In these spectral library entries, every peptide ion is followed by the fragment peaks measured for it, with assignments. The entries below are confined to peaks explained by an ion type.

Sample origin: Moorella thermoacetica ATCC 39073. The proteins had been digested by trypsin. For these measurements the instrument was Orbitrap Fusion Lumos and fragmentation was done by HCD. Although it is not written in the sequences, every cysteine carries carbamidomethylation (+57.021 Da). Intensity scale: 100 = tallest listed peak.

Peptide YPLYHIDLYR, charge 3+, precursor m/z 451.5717
110.072 | 23 (imm(H))
136.076 | 100 (imm(Y))
158.092 | 4 (y1-NH3)
175.119 | 37 (y1)
233.128 | 5 (a2)
261.123 | 3 (b2)
321.155 | 4 (y2-NH3)
338.183 | 7 (y2)
374.208 | 7 (b3)
397.218 | 15 (y9^3)
408.723 | 36 (y6^2)
414.212 | 13 (int(LYH))
511.265 | 9 (int(PLYH))
546.798 | 12 (y8^2)
566.293 | 35 (y4)
595.321 | 14 (y9^2)
679.378 | 39 (y5)
816.438 | 31 (y6)
979.498 | 27 (y7)
1092.581 | 6 (y8)
Conf.: 99%